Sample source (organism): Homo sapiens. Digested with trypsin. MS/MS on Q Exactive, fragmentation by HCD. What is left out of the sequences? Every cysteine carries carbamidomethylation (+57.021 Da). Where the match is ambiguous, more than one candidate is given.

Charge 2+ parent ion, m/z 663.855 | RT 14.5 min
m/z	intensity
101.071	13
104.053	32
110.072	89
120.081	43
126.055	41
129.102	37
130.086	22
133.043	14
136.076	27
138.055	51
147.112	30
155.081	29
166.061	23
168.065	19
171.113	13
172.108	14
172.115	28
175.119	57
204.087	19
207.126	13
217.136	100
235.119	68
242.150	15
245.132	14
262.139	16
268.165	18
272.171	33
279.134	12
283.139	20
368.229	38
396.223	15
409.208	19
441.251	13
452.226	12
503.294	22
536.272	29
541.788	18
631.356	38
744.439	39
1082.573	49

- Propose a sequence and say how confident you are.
  1. MIGSGHLQSLQR, 99%

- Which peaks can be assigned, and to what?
  a2 = 217.136 | imm H = 110.072 | y1 = 175.119 | y10 = 1082.573 | y6 = 744.439 | y5 = 631.356 | imm M = 104.053 | y4 = 503.294 | y10^2+ = 541.788 | b2 = 245.132 | y7^2+ = 441.251 | imm Q = 101.071

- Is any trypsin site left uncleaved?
  No site was missed.

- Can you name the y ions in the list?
  y1, y4, y5, y6, y7 and y10.

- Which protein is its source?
  Macrophage colony-stimulating factor 1 (CSF1, P09603), residues 42 to 53.